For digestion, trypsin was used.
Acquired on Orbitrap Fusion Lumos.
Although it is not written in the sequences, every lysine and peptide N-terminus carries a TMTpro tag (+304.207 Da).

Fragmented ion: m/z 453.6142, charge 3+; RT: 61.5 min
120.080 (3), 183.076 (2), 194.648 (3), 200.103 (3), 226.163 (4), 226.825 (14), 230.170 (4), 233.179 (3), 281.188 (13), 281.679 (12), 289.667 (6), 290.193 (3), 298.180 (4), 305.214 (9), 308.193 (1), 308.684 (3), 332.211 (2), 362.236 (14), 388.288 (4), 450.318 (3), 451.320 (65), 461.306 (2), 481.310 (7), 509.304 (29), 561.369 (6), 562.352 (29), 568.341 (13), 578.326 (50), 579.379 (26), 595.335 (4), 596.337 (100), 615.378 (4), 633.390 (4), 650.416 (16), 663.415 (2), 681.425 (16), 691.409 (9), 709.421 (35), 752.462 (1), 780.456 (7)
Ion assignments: 596.34 b3; 451.32 y1; 578.33 b3-H2O; 709.42 b4; 509.30 b2; 562.35 y2-NH3; 579.38 y2; 650.42 y3; 681.43 a4; 362.24 b1; 568.34 a3; 281.68 y2-NH3++; 305.21 tag ion; 691.41 b4-H2O; 780.46 b5; 481.31 a2; 561.37 y2-H2O; 633.39 y3-NH3; 226.16 y1++; 200.10 int AQ; 120.08 immonium F; 290.19 y2++; 752.46 a5
Matches:
  GFSLAQK (prob. 0.99)
Molecular formula: C50[13C]14H105N11[15N]4O16 | Intensity explained: 86% | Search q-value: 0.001 | Measured neutral mass: 1357.821 Da | Stretches of unproven order: none